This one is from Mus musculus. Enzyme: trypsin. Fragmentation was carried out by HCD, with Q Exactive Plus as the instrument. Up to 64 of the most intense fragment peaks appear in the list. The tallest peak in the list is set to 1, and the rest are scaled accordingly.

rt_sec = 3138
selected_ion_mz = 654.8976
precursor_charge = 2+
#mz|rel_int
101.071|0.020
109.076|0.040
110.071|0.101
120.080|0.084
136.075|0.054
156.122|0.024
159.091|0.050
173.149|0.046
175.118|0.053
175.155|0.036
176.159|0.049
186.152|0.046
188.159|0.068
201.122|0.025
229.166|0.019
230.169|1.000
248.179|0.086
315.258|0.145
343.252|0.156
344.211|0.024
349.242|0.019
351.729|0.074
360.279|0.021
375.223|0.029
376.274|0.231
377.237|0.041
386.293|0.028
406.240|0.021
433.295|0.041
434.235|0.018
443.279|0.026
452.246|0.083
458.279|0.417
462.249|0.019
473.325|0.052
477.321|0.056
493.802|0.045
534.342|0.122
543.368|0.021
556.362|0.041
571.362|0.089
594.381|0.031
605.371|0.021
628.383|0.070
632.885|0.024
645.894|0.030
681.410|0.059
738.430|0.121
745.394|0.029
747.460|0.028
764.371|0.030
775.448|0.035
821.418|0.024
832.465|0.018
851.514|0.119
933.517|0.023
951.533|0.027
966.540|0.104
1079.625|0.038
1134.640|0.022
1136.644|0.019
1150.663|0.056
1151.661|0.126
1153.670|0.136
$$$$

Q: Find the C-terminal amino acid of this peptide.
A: K = lysine.

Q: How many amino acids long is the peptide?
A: Residues: 8.

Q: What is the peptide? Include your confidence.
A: [TMT6plex]-IDLGFGTK[TMT6plex] (confident, 99%)

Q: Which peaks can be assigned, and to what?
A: 376.27 [y1 +K[TMT6plex]], 477.32 [y2 +T], 534.34 [y3 +G], 681.41 [y4 +F], 738.43 [y5 +G], 851.51 [y6 +L], 966.54 [y7 +D], 343.25 [b1 +[TMT6plex]-I], 458.28 [b2 +D], 571.36 [b3 +L], 628.38 [b4 +G], 775.45 [b5 +F], 832.47 [b6 +G], 933.52 [b7 +T], 315.26 [a1], 543.37 [a3], 747.46 [a5], 645.89 [parent-H2O^2+], 120.08 [imm F], 230.17 [tag ion]